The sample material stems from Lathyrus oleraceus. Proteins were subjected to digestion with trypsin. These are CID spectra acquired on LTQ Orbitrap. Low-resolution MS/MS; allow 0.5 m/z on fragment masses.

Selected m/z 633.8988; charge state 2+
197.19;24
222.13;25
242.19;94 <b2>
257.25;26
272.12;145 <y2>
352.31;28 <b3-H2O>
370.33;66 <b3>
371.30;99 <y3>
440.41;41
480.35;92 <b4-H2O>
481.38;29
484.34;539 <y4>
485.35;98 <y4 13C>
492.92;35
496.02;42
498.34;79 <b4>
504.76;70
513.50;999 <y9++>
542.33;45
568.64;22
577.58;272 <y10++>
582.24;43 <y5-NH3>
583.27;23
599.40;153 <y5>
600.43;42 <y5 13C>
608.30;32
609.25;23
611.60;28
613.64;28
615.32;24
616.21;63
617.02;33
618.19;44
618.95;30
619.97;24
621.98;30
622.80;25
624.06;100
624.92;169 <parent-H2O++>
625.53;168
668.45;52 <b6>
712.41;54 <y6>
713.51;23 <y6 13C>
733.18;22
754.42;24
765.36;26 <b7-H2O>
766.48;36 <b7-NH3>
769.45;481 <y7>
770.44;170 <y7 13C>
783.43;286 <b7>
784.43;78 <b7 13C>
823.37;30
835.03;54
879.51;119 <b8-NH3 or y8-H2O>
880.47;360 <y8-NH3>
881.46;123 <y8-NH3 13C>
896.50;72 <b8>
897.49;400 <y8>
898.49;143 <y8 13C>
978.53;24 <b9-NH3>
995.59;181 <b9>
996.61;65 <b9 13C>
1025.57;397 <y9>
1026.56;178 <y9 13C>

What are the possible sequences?
IKKQGLDIVPR, probability 99%

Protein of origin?
Sucrose synthase (Sus1, Q9T0M9, Pisum sativum), residues 321 to 331; number of other genes with the same peptide: 1.

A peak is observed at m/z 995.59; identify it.
m/z: 995.59 | Ion: b9 | Description: the first 9 residues (IKKQGLDIV), charge 1+

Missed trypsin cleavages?
The chain stayed uncut after K2 and K3, which makes 2.

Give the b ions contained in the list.
b2, b3, b4, b6, b7, b8 and b9.